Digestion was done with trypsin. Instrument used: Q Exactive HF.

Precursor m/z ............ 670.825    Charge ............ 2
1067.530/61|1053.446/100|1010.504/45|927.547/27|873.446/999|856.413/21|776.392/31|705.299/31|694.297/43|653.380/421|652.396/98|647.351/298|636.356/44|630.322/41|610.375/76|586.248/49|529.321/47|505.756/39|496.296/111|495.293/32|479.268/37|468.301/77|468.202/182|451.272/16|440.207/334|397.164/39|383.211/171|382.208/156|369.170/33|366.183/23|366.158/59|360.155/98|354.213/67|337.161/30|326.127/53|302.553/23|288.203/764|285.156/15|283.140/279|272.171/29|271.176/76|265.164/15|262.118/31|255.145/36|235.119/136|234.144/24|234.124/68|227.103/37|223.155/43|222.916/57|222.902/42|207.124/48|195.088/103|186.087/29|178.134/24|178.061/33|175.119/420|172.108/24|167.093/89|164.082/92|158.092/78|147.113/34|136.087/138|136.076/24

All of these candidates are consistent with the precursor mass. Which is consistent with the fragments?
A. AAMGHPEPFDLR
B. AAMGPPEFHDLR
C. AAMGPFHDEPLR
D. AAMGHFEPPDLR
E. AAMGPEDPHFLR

A.

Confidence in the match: 99%
Assigned peaks:
* 158.092 = y1-NH3
* 167.093 = int. GH-CO
* 175.119 = y1
* 195.088 = int. GH
* 207.124 = int. HP-CO
* 227.103 = int. PE
* 235.119 = int. HP
* 271.176 = y2-NH3
* 288.203 = y2
* 326.127 = int. MGH
* 360.155 = int. PFD
* 397.164 = int. AMGH
* 440.207 = a5
* 468.202 = b5
* 505.756 = y8^2
* 586.248 = int. PEPFD
* 630.322 = y5-NH3
* 647.351 = y5
* 694.297 = b7
* 776.392 = y6
* 856.413 = y7-NH3
* 873.446 = y7
* 1010.504 = y8
* 1053.446 = b10
* 1067.530 = y9